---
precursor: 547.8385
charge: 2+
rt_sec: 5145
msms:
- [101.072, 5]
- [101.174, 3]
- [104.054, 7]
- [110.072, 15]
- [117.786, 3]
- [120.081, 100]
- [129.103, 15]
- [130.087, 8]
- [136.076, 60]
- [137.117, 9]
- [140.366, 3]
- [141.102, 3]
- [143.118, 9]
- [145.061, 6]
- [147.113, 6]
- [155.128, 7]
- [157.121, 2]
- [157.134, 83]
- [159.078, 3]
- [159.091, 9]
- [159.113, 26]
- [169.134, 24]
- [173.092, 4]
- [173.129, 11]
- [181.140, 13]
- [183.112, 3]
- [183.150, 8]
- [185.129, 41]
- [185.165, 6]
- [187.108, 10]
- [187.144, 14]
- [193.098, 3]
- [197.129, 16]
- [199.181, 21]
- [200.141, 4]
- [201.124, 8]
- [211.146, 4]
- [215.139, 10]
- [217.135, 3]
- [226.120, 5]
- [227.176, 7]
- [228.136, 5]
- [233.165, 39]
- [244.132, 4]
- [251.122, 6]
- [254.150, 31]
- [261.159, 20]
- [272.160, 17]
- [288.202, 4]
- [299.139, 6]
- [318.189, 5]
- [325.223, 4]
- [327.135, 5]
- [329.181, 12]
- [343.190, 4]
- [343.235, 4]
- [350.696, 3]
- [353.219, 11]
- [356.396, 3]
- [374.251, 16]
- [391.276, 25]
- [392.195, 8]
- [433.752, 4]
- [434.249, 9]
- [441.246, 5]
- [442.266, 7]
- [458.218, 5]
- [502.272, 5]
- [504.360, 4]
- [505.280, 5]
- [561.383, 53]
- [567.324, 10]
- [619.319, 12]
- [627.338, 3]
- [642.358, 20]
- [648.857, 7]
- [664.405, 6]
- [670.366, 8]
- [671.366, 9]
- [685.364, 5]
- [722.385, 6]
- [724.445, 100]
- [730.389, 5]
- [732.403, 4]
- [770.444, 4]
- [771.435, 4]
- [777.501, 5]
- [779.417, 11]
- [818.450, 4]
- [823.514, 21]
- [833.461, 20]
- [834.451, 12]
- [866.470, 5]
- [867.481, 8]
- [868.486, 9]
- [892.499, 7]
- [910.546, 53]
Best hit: ALSVYGLPIR[Label:13C(6)] - almost certain
Modifications: a heavy SILAC label on R10
Formula: C45[13C]6H85N13O13
Monoisotopic mass: 1093.6591 Da
Matched intensity: 46%
Backbone bonds with an ion: 7 of 9
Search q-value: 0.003
Residues whose order the peaks leave open: A1-L2, P8-I9
Identified fragments: y6 (724.45), a2 (157.13), imm. Y (136.08), y8 (910.55), y5 (561.38), b2 (185.13), b3-18 (254.15), internal SV-28 (159.11), y3 (391.28), y7 (823.51), b3 (272.16), y3-17 (374.25), y1 (181.14), internal LS-28 (173.13), b4-18 (353.22), internal SV (187.11), internal LS (201.12), internal LP-28 (183.15), y4 (504.36), internal LP (211.15), internal LS-18 (183.11)

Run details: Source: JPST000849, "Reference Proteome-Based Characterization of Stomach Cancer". The sample is from Homo sapiens. Quantitative proteomic characterization of stomach (gastric) cancer cell lines using a SILAC-labelled reference proteome as an internal standard. Several gastric cancer cell lines (SNU-1, SNU-5, SNU-16, MKN-45, MKN-74) were analysed with replicates and peptide fractionation. Recorded for this sample: strain: SNU-1; material: cells; health: stomach cancer; fraction: fraction 7. The proteins underwent trypsin digestion. Instrument: Q Exactive (fragmentation by HCD).